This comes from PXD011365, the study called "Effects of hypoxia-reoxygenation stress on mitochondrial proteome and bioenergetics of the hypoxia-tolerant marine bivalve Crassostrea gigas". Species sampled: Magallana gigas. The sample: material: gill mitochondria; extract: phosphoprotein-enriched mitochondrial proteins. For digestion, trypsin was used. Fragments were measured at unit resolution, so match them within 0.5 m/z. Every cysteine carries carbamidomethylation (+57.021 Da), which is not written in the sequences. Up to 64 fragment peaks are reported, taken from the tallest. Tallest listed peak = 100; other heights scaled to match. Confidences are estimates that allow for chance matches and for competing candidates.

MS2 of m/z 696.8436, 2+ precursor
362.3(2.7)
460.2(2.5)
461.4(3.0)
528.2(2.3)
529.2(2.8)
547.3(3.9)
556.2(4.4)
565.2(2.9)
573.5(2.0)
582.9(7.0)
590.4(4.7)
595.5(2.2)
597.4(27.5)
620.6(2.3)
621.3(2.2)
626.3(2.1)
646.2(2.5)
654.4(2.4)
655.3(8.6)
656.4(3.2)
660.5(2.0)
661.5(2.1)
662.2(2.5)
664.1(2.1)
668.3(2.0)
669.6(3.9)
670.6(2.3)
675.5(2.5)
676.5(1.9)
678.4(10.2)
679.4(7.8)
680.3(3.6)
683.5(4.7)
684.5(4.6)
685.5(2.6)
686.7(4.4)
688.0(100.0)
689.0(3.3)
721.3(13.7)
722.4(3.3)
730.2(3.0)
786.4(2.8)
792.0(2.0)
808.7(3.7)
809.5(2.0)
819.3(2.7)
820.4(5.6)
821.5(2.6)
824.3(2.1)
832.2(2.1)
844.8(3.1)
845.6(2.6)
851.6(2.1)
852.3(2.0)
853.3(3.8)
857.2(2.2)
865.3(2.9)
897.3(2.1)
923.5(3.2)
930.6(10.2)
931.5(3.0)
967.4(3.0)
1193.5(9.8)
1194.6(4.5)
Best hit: QAPEFVMEVTNK
Reliability: 0.99
Lower-ranked matches: none
Chemical formula: C61H97N15O20S | Calculated mass: 1391.6755 Da | Matched intensity: 57% | Cleavages seen: 7 of 11 | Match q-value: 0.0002 | Measured neutral mass: 1391.673 Da | Residues whose order the peaks leave open: Q1-A2, P3-E4, T10-K12
What each peak is:
- precursor-H2O++, 688.0
- y10++, 597.4
- y6, 721.3
- y10, 1193.5
- b6-NH3, 655.3
- y7, 820.4
- y5, 590.4
- y10 M+1, 1194.6
- b5-NH3, 556.2
- y6 M+1, 722.4
- b6-NH3 M+1, 656.4
- y8, 967.4
- y4, 461.4
- b7-NH3, 786.4
- y3, 362.3
- y7 M+1, 821.5
- b6-H2O, 654.4